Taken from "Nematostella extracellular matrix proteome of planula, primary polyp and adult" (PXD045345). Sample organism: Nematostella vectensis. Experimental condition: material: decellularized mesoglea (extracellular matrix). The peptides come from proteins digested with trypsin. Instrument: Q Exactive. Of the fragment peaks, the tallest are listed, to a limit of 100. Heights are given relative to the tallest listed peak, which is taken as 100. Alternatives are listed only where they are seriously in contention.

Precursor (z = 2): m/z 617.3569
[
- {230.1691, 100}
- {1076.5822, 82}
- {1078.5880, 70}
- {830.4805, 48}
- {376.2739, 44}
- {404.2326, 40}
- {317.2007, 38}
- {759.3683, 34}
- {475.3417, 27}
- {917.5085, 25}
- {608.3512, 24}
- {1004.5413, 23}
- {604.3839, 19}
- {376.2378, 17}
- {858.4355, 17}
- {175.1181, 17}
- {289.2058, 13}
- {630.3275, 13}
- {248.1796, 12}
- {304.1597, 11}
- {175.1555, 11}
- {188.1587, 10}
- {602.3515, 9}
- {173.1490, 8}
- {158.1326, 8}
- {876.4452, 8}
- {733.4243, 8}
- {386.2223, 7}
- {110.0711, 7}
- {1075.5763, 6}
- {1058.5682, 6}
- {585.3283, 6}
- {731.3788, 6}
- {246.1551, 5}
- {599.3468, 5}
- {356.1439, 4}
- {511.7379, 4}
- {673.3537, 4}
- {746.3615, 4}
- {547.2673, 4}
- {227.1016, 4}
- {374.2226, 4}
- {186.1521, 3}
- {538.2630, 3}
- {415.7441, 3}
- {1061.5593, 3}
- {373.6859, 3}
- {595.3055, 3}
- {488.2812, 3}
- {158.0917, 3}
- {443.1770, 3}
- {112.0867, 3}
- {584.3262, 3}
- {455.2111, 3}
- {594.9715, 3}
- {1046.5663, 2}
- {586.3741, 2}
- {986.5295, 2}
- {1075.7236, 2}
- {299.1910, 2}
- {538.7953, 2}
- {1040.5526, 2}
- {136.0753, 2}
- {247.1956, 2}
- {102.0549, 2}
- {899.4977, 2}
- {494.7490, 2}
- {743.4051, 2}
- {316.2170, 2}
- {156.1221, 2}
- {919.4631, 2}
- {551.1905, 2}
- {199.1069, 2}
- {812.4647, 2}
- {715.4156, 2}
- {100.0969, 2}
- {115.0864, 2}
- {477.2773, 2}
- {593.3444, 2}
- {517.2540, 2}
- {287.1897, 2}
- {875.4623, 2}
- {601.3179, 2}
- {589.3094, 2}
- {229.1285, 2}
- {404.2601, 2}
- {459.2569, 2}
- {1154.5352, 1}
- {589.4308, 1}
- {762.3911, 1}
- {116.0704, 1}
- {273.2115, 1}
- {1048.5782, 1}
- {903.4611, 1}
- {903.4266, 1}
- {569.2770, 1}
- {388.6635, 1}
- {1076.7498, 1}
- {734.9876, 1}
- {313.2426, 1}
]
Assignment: [TMT6plex]-SSPEEVK[TMT6plex]
Est. probability: 0.99
Next best: n/a
PTMs: a TMT 6/10/11-plex tag on the N-terminus and a TMT 6/10/11-plex tag on K7; Molecular formula: C48[13C]8H94N10[15N]2O18; Precursor mass error: -2.1 ppm; Share of listed intensity explained: 55%; Backbone bonds with an ion: 6 of 6; From protein: Uncharacterized protein (NEMVEDRAFT_v1g238047, A7RG96); Residues: 138-144; Residues whose order the peaks leave open: none
Fragment assignments:
  102.05 immonium E
  199.11 int(PE-CO)
  227.10 int(PE)
  230.17 whole tag
  289.21 a(1)
  317.20 b(1)
  356.14 int(PEE)
  376.24 a(2)
  376.27 y(1)
  386.22 b(2)-H2O
  404.23 b(2)
  415.74 y(5)++
  443.18 int(SPEE)
  455.21 int(PEEV)
  459.26 y(6)++
  475.34 y(2)
  586.37 y(3)-H2O
  604.38 y(3)
  608.35 prec-H2O++
  630.33 b(4)
  715.42 y(4)-H2O
  731.38 a(5)
  733.42 y(4)
  759.37 b(5)
  812.46 y(5)-H2O
  830.48 y(5)
  858.44 b(6)
  899.50 y(6)-H2O
  917.51 y(6)